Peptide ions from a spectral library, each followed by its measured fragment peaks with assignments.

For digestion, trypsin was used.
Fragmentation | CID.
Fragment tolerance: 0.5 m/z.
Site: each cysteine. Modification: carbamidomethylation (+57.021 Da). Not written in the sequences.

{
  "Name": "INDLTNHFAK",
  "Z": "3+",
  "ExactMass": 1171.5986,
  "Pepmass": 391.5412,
  "peakList": [[183.2, 1], [211.1, 2], [228.1, 5, "b2"], [229.3, 2], [308.5, 1], [411.3, 2], [415.9, 9, "y7(2+)"], [464.6, 5], [465.3, 1], [472.4, 2], [473.4, 64, "y8(2+)"], [474.3, 7], [502.2, 1], [503.6, 1], [504.6, 2], [507.2, 2], [508.2, 1], [513.0, 7], [513.9, 3], [521.9, 40], [522.8, 4], [530.4, 100, "y9(2+)"], [531.2, 9], [531.9, 1], [535.8, 3], [553.3, 1], [616.3, 1], [717.4, 4, "y6"], [718.4, 1, "y6+i"]]
}
Reliability: secure, 99%

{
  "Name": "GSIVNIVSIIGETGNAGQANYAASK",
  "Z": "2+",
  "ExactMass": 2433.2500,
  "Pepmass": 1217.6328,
  "peakList": [[653.4, 13, "y6"], [666.4, 9, "b7-17"], [683.5, 6, "b7"], [724.4, 11, "y7"], [749.5, 7], [766.6, 17], [767.5, 7], [808.4, 5], [835.2, 6], [852.6, 5, "y8"], [865.6, 18, "b9-18"], [866.6, 9], [879.5, 8], [880.5, 8], [883.7, 9, "b9"], [909.6, 25, "y9"], [910.5, 12, "y9+i"], [961.5, 5], [978.7, 15, "b10-18"], [979.7, 5], [980.6, 16, "y10"], [981.6, 6, "y10+i"], [996.7, 21, "b10"], [1094.7, 8, "y11"], [1134.4, 7], [1252.7, 30, "y13"], [1253.6, 22, "y13+i"], [1266.8, 6, "b13-17"], [1283.8, 5, "b13"], [1307.8, 5], [1322.9, 5, "b14-18"], [1340.8, 5, "b14"], [1363.7, 6, "y14-18"], [1377.7, 5], [1381.7, 13, "y14"], [1382.7, 10, "y14+i"], [1384.7, 12], [1385.7, 29], [1386.8, 11], [1420.8, 9], [1421.7, 10, "y15-17"], [1438.7, 100, "y15"], [1439.7, 57, "y15+i"], [1440.7, 9], [1486.8, 8], [1509.0, 6], [1525.8, 18, "b16"], [1527.0, 9, "b16+i"], [1533.8, 8, "y16-18"], [1534.9, 9, "y16-17"], [1551.8, 51, "y16"], [1552.8, 33, "y16+i"], [1553.8, 6], [1600.8, 5], [1601.8, 10], [1665.0, 8, "y17"], [1711.1, 5, "b18"], [1715.0, 6], [1734.1, 5], [1752.0, 29, "y18"], [1752.9, 27, "y18+i"], [1754.0, 5], [1851.3, 12], [1852.3, 5]]
}
Reliability: secure, 99%

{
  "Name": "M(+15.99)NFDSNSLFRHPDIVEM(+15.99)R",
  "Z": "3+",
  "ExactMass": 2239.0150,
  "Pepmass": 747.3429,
  "peakList": [[258.3, 29], [406.4, 15], [409.2, 14, "b3"], [438.4, 23, "y7(2+)"], [553.0, 19], [573.2, 16, "y14(3+)"], [584.9, 23, "y9(2+)"], [589.9, 15], [599.4, 25], [614.8, 17, "b10(2+)"], [658.5, 26, "y10(2+)"], [660.6, 19, "y16(3+)"], [663.2, 24, "y5"], [665.2, 12], [669.5, 29], [670.7, 18], [758.2, 17], [783.7, 22], [789.6, 16, "b13(2+)"], [811.5, 35], [812.4, 15], [815.7, 13, "y13(2+)"], [826.8, 28], [827.5, 24], [828.1, 13], [850.3, 49], [859.2, 64, "y14(2+)"], [860.1, 15], [875.5, 47, "y7"], [876.5, 21, "y7+i"], [877.5, 15], [884.7, 76], [885.6, 21], [891.1, 34], [892.1, 15], [908.2, 14], [909.1, 25], [916.7, 87, "y15(2+)"], [917.7, 24], [919.7, 32], [928.1, 61], [929.1, 23], [940.7, 29], [941.6, 18], [942.7, 13], [948.5, 15], [949.6, 13], [951.6, 23], [958.2, 71], [959.1, 14], [960.2, 100, "b16(2+)"], [961.1, 30], [965.5, 26], [990.2, 97, "y16(2+)"], [991.2, 47], [1001.0, 23], [1015.1, 30], [1020.8, 17], [1021.5, 12], [1047.2, 18, "y17(2+)"], [1052.7, 19], [1053.6, 13], [1069.6, 43], [1070.6, 24]]
}
Reliability: secure, 99%